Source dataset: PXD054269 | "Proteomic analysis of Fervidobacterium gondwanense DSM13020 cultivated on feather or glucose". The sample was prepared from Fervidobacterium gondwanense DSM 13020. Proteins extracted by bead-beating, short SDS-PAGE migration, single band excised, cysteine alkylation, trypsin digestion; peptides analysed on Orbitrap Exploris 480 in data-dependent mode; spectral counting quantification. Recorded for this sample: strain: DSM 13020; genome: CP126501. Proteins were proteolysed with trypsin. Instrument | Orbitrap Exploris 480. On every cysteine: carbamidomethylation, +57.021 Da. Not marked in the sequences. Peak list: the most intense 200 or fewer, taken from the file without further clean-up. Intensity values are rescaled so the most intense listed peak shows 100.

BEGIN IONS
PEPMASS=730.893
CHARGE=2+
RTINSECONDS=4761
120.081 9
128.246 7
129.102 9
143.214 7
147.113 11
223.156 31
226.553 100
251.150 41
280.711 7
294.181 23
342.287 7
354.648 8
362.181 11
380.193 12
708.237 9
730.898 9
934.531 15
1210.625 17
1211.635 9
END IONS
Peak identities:
| m/z | ion |
|---|---|
| 120.081 | F immonium |
| 129.102 | y(1)-H2O+ |
| 147.113 | y(1)+ |
| 223.156 | a(2)+ |
| 251.150 | b(2)+ |
| 294.181 | y(2)+ |
| 362.181 | b(3)-H2O+ |
| 380.193 | b(3)+ |
| 730.898 | prec++ |
| 934.531 | y(8)+ |
| 1210.625 | y(10)+ |
| 1211.635 | y(10)+ 13C |
Candidate: HLEFPITTLDFK 90%
Theoretical neutral mass: 1459.7711 Da
Protein match: Uncharacterized protein (SAMN02745226_00394, A0A1M7S0B1)
Protein positions: 39-50
Taxon: Fervidobacterium gondwanense
Precursor neutral mass: 1459.771 Da
Order not shown by the fragments: H1-L2, P5-D10